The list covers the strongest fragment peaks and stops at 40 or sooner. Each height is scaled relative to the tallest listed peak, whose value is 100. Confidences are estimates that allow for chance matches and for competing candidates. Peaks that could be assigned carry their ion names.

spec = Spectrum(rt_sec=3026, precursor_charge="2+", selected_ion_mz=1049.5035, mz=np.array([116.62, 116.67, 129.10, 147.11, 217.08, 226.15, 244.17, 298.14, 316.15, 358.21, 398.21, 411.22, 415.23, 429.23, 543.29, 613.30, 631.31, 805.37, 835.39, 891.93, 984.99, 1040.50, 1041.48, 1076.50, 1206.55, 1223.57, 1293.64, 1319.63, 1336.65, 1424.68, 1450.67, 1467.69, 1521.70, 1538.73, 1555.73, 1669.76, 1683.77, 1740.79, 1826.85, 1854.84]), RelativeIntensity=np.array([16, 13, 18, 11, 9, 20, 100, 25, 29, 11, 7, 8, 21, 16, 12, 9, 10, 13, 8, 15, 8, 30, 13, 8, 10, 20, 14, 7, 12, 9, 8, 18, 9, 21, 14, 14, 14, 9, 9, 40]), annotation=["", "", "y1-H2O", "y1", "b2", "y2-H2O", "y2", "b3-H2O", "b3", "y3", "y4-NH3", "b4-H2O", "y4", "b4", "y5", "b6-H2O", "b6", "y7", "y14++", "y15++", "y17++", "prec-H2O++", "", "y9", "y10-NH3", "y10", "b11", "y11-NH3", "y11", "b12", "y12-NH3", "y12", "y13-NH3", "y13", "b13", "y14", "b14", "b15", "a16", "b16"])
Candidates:
1) ESVLMAMIFRDMMQGNPK: high
Calculated monoisotopic mass: 2096.9879 Da; Explained intensity: 94%; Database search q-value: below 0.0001; Species: Akkermansia muciniphila

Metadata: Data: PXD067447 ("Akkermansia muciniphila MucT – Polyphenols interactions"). The specimen is from Akkermansia muciniphila ATCC BAA-835. Experimental condition: strain: MucT (ATCC BAA-835); material: cells; medium: basal medium; treatment: vehicle control; time: 21 h. The sample was digested using trypsin. The measurements used Orbitrap Exploris 480 as the mass spectrometer and HCD for fragmentation.